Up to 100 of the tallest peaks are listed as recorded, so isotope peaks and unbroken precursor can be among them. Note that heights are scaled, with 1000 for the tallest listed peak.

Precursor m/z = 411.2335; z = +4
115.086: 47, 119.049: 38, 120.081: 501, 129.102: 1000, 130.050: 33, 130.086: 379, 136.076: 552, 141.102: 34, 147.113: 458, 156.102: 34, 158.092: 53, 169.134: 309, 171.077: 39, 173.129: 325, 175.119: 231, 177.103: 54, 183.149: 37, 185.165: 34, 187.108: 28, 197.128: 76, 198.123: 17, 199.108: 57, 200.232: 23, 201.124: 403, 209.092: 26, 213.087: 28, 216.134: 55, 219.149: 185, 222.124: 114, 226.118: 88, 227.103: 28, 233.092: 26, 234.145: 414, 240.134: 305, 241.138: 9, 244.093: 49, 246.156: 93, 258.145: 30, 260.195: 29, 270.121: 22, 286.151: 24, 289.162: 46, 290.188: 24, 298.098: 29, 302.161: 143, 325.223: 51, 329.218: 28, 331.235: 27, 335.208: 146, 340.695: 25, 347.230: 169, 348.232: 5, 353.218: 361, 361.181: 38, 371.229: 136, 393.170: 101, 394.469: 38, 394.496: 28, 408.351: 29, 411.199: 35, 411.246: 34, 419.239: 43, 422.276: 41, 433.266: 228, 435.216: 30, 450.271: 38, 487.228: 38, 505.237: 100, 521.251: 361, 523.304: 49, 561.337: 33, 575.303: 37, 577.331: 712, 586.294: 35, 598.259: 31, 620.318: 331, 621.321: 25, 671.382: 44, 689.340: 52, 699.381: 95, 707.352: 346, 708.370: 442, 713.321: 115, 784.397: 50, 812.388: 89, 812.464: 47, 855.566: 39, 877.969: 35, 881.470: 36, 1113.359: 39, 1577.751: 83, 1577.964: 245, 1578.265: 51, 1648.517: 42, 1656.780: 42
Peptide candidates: {"EKIPESDRQVIISK": "99%"}
Mods: none | Chemical formula: C71H124N20O24 | Mass error: -2.9 ppm | Matched intensity: 31% | Cleavages seen: 7 of 13 | Neutral mass: 1640.905 Da
Fragment matches:
129.10  y1-H2O
130.09  y1-NH3
147.11  y1
216.13  y2-H2O
234.15  y2
240.13  b2-H2O
241.14  b2-H2O M+1
258.15  b2
329.22  y3-H2O
347.23  y3
348.23  y3 M+1
353.22  b3-H2O
371.23  b3
422.28  y7 2+
450.27  b4-H2O
487.23  int SDRQ
523.30  y9 2+
713.32  int PESDRQ

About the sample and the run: Taxonomy: Schistosoma mansoni. The sample: material: esophageal fragment; time: adult, 45 days after mouse infection. The digestion used trypsin.